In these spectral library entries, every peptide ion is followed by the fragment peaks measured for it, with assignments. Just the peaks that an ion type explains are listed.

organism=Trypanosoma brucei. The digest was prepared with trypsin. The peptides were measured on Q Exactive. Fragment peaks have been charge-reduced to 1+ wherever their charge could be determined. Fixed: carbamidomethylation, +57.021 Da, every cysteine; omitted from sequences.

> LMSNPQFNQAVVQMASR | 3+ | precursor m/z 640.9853
101.071 24 Imm-Q
104.053 6 Imm-M
120.081 60 Imm-F
171.150 12 internal VV-CO
175.119 29 y1
199.145 8 internal VV
212.103 6 internal NP
217.137 32 a2
226.119 18 internal PQ
228.134 9 internal VQ
243.110 6 internal NQ
245.132 21 b2
262.119 7 internal FN
262.152 8 y2
333.189 18 y3
428.196 6 b4-H2O
446.206 17 b4
464.229 33 y4
574.272 6 y5-H2O
575.260 10 y5-NH3
592.287 57 y5
615.289 15 internal PQFNQ
671.317 11 b6
691.355 100 y6
790.425 72 y7
818.382 6 b7
861.464 37 y8
932.432 8 b8
1060.489 12 b9
1131.528 8 b10
Confidence: secure, 99%

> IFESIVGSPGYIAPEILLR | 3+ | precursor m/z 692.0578
120.081 8 Imm-F
136.076 22 Imm-Y
155.082 5 internal PG
173.129 1 internal SI-CO
175.120 8 y1
199.108 2 internal PE-CO
199.181 2 internal IL-CO
201.124 2 internal SI
227.103 4 internal PE
227.175 1 internal IL
233.165 9 a2
249.123 2 internal FE-CO
261.160 8 b2
277.118 3 internal FE
288.202 1 y2
298.138 1 internal APE
318.146 7 internal PGY
340.186 3 internal PEI
390.204 3 b3
401.289 2 y3
406.258 3 y7²⁺
431.229 4 internal PGYI
449.239 2 a4
453.273 1 internal PEIL
459.224 5 b4-H2O
477.234 4 b4
502.266 2 internal PGYIA
514.373 11 y4
562.323 2 a5
572.306 3 b5-H2O
590.314 2 b5
643.414 6 y5
689.384 2 b6
723.447 1 y6-NH3
740.468 100 y6
811.506 42 y7
815.427 2 b8-H2O
833.442 1 b8
924.589 20 y8
969.493 2 b10-H2O
987.513 4 b10
1087.641 4 y9
1144.681 3 y10
1150.573 3 b11
1241.726 8 y11
Confidence: secure, 99%